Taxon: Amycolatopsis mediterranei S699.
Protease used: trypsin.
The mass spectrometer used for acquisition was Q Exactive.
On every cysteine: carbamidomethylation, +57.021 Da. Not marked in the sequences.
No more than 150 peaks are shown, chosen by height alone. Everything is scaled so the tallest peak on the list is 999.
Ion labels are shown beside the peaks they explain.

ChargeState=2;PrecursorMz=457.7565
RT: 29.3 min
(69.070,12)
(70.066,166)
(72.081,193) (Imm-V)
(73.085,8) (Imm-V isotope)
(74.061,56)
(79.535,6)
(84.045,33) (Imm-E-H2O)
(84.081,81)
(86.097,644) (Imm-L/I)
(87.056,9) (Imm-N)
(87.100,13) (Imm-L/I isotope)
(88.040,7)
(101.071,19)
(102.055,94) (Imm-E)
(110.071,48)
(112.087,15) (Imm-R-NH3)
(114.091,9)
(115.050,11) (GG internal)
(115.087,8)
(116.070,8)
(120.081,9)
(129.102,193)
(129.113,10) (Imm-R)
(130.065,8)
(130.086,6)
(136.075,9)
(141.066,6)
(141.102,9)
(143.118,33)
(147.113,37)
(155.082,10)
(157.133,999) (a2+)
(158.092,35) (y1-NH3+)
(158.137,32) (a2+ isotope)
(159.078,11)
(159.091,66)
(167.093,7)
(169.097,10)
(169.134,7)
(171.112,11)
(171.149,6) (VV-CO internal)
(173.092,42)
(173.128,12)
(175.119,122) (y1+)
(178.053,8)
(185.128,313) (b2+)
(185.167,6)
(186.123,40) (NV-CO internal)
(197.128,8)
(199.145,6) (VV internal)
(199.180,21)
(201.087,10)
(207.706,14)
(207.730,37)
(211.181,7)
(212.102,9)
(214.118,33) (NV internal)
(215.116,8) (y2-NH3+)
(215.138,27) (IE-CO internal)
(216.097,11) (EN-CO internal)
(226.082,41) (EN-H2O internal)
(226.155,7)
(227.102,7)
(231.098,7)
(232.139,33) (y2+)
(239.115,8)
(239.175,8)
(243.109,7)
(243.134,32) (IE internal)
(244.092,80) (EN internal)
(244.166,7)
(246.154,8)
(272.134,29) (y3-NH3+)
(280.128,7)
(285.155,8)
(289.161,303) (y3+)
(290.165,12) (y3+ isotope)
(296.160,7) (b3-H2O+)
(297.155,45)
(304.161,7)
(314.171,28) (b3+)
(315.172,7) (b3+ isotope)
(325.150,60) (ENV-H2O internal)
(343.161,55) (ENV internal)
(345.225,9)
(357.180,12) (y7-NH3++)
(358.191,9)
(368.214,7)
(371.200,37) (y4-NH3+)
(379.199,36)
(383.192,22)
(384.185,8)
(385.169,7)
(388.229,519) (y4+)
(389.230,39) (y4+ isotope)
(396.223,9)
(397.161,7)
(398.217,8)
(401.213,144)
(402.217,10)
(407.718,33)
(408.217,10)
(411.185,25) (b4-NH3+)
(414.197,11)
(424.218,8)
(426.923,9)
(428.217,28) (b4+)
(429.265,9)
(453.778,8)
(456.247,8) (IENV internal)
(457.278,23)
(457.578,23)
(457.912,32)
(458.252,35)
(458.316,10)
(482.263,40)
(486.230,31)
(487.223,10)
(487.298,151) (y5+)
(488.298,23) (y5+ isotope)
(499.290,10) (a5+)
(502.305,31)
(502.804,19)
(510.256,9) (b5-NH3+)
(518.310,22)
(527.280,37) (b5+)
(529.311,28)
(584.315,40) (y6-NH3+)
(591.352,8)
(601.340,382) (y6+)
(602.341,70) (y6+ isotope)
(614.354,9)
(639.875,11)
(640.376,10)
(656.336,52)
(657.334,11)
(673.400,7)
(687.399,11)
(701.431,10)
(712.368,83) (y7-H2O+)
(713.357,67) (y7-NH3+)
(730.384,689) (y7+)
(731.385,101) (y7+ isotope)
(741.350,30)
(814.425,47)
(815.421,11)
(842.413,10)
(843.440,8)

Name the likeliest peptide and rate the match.
AIENVVGGR
Assignment confidence: near certain
Looks chimeric with: AREELGWKPER, charge 3, m/z 457.58; its peaks: y2+ 304.16 | y3+ 401.21 | b4+ 486.23 | y4+ 529.31 | b6+ 656.34 | b7+ 842.41